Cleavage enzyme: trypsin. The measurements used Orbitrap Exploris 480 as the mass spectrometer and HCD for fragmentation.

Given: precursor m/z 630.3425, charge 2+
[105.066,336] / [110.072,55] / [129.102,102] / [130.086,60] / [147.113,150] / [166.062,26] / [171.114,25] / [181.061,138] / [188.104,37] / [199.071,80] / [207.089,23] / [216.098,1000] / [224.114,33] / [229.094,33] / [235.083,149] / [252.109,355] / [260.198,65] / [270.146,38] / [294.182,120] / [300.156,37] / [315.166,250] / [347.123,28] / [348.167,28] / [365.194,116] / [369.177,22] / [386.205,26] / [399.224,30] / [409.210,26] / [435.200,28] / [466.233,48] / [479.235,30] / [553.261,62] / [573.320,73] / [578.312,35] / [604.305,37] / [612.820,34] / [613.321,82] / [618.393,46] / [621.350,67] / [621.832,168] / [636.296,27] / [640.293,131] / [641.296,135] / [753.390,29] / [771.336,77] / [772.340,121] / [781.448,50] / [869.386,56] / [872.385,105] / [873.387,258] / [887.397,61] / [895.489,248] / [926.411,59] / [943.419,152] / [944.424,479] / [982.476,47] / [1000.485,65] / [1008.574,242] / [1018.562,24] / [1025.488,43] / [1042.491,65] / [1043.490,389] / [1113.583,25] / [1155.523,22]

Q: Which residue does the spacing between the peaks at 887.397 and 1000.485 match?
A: The gap is 113.088, which matches leucine or isoleucine (L/I), residue mass 113.084.

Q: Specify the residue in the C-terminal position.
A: That is lysine (K).

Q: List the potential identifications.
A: {"NHINYSGTLIK": 0.99}

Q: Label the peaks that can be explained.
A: 252.109: b2, 895.489: y8, 1008.574: y9, 621.832: precursor-17^2+, 147.113: y1, 235.083: b2-17, 365.194: b3, 129.102: y1-18, 573.320: y10^2+, 260.198: y2, 1000.485: b9, 887.397: b8, 130.086: y1-17, 869.386: b8-18, 110.072: imm(H), 781.448: y7, 982.476: b9-18, 224.114: a2, 479.235: b4, 348.167: b3-17, 435.200: b8-18^2+
Looks chimeric with: SQVATMSSGDFK (2+), giving 216.098: b2, 294.182: y2, 315.166: b3, 386.205: b4, 409.210: y3, 466.233: y4, 553.261: y5, 640.293: y6, 771.336: y7, 872.385: y8, 943.419: y9, 1042.491: y10